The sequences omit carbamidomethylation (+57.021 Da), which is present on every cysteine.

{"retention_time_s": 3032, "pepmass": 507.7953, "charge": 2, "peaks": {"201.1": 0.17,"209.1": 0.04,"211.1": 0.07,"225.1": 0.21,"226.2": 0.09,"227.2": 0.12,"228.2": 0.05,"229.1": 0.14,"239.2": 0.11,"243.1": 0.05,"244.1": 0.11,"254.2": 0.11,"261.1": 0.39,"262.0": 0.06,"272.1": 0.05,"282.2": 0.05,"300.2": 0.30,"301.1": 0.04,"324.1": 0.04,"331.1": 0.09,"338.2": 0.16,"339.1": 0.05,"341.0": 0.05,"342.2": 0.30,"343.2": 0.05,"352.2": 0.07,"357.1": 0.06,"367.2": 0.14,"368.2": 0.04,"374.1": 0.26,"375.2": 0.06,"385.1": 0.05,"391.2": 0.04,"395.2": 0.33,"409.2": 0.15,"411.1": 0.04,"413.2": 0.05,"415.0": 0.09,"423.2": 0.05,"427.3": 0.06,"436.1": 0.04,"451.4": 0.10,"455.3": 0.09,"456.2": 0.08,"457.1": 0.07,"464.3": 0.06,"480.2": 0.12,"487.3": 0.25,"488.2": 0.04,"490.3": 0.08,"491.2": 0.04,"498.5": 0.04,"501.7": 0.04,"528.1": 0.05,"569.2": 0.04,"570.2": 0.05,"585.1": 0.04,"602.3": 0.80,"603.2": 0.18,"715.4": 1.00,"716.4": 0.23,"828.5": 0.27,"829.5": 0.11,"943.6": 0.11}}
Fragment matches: y2 (261.1); y3 (374.1); y4 (487.3); y5 (602.3); y6 (715.4); y7 (828.5); y7^2 (415.0); y8 (943.6); b3 (300.2); b4 (413.2); b5 (528.1); y2-H2O (243.1); y3-NH3 (357.1); b3-H2O (282.2); b4-H2O (395.2); a3 (272.1); y4^2 or y2-NH3 (244.1); y3 isotope (375.2); y4 isotope (488.2); y5 isotope (603.2); y6 isotope (716.4); y7 isotope (829.5)
Top candidate: ADILDILNK
Est. probability: 99%
Modifications: none
Elemental formula: C45H79N11O15
Mass error: +0.3 ppm
Intensity explained: 58%
Backbone bonds with an ion: 7 of 8
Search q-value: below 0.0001

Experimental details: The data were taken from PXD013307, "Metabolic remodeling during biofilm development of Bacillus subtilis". The sample was taken from Bacillus subtilis subsp. subtilis NCIB 3610 = ATCC 6051 = DSM 10. The sample: strain: NCIB 3610; material: pellicle biofilm cells; time: 32 h. Enzyme used for proteolysis: trypsin. Peptide fragmentation: HCD. Fragments were measured at unit resolution, so match them within 0.5 m/z.